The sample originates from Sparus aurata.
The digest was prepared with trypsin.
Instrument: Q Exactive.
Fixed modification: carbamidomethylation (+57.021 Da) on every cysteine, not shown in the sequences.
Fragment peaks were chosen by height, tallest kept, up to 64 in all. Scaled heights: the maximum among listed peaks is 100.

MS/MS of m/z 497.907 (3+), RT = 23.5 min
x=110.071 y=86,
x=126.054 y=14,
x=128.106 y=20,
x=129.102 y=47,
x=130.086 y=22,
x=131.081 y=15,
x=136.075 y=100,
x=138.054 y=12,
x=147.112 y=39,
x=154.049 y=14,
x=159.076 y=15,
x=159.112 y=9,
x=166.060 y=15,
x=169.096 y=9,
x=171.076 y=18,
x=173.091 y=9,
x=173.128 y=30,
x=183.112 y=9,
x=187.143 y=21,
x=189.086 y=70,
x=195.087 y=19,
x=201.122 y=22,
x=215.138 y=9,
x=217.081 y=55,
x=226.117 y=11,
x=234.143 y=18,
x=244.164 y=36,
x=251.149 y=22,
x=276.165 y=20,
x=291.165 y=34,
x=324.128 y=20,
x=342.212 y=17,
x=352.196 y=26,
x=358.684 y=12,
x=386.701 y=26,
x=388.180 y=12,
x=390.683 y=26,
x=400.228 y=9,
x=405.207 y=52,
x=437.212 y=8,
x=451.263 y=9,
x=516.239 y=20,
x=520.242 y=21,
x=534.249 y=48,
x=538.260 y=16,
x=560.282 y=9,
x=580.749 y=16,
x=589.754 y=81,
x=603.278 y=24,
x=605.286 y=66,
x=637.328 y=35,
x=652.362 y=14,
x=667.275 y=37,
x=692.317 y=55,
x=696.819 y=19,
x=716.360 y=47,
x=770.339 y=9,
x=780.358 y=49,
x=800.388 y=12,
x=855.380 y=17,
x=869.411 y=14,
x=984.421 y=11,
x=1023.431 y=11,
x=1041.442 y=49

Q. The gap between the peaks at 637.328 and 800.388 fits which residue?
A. Gap: 163.060 | Match: tyrosine (Y) | Residue mass: 163.063

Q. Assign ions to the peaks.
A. 110.071 = imm H | 129.102 = y1-H2O | 130.086 = y1-NH3 | 131.081 = int SA-CO | 136.075 = imm Y | 147.112 = y1 | 159.076 = int SA | 173.128 = a2 | 183.112 = b2-H2O | 187.143 = int TI-CO | 195.087 = int HG | 201.122 = b2 | 215.138 = int TI | 234.143 = y2 | 251.149 = int IH | 291.165 = y3 | 324.128 = int HGE | 352.196 = int TIH | 388.180 = y4-NH3 | 405.207 = y4 | 437.212 = int IHGE | 451.263 = b4 | 516.239 = y5-H2O | 534.249 = y5 | 580.749 = y11-H2O++ | 589.754 = y11++ | 605.286 = y6 | 637.328 = b6 | 692.317 = y7 | 696.819 = y13++ | 800.388 = b7 | 855.380 = y8 | 869.411 = b8-H2O | 984.421 = y9 | 1023.431 = y10-H2O | 1041.442 = y10

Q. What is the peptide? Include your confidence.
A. {"VTIHGEYSAENGSK": "almost certain, 99%"}

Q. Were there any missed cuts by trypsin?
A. It has none.

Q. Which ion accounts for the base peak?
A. Ion imm Y is the peak at m/z 136.075: the immonium ion of tyrosine.

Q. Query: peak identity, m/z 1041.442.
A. What appears at m/z 1041.442 is y10, namely the last 10 residues (GEYSAENGSK), charge 1+.

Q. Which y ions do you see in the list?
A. y1, y2, y3, y4, y5, y6, y7, y8, y9, y10, y11 and y13.